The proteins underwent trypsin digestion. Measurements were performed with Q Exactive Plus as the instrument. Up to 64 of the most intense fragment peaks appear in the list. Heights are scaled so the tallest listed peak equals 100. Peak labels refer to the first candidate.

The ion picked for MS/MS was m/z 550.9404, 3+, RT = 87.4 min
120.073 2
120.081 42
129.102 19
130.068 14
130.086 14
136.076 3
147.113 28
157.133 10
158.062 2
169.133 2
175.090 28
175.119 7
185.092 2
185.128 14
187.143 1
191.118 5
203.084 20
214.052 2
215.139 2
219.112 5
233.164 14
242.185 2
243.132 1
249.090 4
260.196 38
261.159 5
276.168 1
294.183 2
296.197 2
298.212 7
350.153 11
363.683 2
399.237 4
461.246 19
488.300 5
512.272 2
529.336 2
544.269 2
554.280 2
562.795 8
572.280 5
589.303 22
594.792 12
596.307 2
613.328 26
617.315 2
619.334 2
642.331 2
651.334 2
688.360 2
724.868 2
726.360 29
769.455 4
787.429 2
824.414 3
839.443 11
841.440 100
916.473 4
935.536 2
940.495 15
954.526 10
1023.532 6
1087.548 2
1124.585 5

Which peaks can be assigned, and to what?
175.119 -> y1 +R; 276.168 -> y2 +T; 461.246 -> y5 +GGA; 589.303 -> y6 +Q; 726.360 -> y7 +H; 363.683 -> y7^2+; 839.443 -> y8 +L; 940.495 -> y9 +T; 544.269 -> y10^2+ +M(ox); 594.792 -> y11^2+ +T; 651.334 -> y12^2+ +L; 724.868 -> y13^2+ +F; 203.084 -> b2 +MA; 350.153 -> b3 +F; 572.280 -> y6-NH3; 1023.532 -> y10-CH4SO; 512.272 -> y10-CH4SO^2+; 1124.585 -> y11-CH4SO; 562.795 -> y11-CH4SO^2+; 619.334 -> y12-CH4SO^2+; 642.331 -> y12-H2O^2+; 175.090 -> a2; 120.081 -> immonium F

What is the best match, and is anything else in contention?
MAFLTM(ox)TLHQGGATR
Assignment confidence: 99%
Also possible: none found

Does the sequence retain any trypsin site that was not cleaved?
It has none.

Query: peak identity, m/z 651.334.
That's y12^2+ at m/z 651.334, in other words the last 12 residues (LTMTLHQGGATR), charge 2+.